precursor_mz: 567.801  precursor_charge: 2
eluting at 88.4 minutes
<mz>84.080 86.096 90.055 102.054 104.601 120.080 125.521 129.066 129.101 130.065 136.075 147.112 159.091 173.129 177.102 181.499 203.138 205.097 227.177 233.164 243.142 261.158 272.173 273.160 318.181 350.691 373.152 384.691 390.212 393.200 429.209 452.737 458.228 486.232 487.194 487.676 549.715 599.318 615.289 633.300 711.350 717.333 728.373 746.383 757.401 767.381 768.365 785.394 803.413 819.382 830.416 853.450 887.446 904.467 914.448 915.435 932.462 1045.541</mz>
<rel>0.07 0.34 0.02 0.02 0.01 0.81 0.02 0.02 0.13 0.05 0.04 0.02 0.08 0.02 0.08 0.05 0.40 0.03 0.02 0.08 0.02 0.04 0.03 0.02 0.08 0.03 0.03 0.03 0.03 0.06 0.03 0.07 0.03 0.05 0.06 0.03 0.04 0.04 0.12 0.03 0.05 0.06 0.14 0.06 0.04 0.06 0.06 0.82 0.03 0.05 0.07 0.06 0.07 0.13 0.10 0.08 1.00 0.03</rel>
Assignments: 90.055: y1, 203.138: y2, 243.142: b2, 429.209: b4, 615.289: b5, 728.373: b6, 785.394: b7, 393.200: b7^2+, 932.462: b8, 1045.541: b9, 711.350: b6-NH3, 767.381: b7-H2O, 768.365: b7-NH3, 384.691: b7-NH3^2+, 914.448: b8-H2O, 915.435: b8-NH3, 272.173: a3, 757.401: a7, 904.467: a8, 177.102: internal GF-CO, 205.097: internal GF, 233.164: internal FL-CO, 261.158: internal FL, 318.181: internal LGF, 373.152: internal GEW, 486.232: internal GEWL, 487.194: internal NGEW, 84.080: Imm-K-NH3, 86.096: Imm-L/I, 102.054: Imm-E, 120.080: Imm-F, 159.091: Imm-W
Candidate: KNGEWLGFLA
Confidence in the match: very high, 99%
Matched intensity: 82%
Backbone bonds with an ion: 7 of 9
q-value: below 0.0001
Protein: Protein PROTON GRADIENT REGULATION 5 (KIW84_063419, A0A9D5A785)
Order not shown by the fragments: K1-N2, G3-E4

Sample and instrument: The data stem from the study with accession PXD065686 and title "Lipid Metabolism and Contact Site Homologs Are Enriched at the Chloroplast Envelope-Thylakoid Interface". Biological source: Lathyrus oleraceus. Conditions of this sample: material: chloroplast membrane fraction; extract: sucrose gradient membrane fraction, in-gel tryptic digest. Enzyme: trypsin. Spectra from Orbitrap Eclipse.